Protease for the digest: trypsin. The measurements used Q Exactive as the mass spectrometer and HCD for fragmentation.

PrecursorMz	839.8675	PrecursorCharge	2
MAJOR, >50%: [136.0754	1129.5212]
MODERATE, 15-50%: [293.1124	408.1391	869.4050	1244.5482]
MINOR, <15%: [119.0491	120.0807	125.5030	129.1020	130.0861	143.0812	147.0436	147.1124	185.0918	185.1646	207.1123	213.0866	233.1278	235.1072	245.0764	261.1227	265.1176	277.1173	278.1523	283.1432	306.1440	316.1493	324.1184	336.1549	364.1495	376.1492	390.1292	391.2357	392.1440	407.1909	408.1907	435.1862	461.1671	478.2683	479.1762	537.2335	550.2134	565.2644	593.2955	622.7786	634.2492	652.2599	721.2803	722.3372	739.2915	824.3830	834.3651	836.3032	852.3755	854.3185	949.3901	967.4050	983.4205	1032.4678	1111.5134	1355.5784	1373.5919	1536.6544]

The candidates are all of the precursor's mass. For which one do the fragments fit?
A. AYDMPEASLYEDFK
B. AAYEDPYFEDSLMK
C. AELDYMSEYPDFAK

It's B: AAYEDPYFEDSLMK. In terms of matched b and y ions, the counts are 2 for A, 18 for B and 2 for C.

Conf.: 99%
Peak labels:
  136.0754 Y immonium
  1129.5212 y9+
  408.1391 internal YED
  293.1124 internal YE
  1244.5482 y10+
  869.4050 y7+
  265.1176 internal YE-CO
  261.1227 y2-NH3+
  306.1440 b3+
  478.2683 y4+
  722.3372 y6+
  1032.4678 y8+
  652.2599 internal PYFED
  593.2955 y5+
  207.1123 internal AY-CO
  1373.5919 y11+
  278.1523 y2+
  565.2644 y9++
  235.1072 internal AY
  143.0812 b2+
  147.1124 y1+
  479.1762 internal AYED
  537.2335 internal PYFE
  408.1907 internal PYF
  852.3755 y7-NH3+
  435.1862 b4+
  392.1440 internal FED
  739.2915 internal PYFEDS
  376.1492 internal DPY
  364.1495 internal AYE
  550.2134 b5+
  1355.5784 y11-H2O+
  130.0861 y1-NH3+
  129.1020 y1-H2O+
  245.0764 internal ED
  1111.5134 y9-H2O+
  1536.6544 y12+
  391.2357 y3+
  407.1909 a4+
  120.0807 F immonium
  390.1292 internal YED-H2O
  213.0866 internal DP
  277.1173 internal FE
  185.0918 internal DP-CO
  622.7786 y10++
  316.1493 internal DSL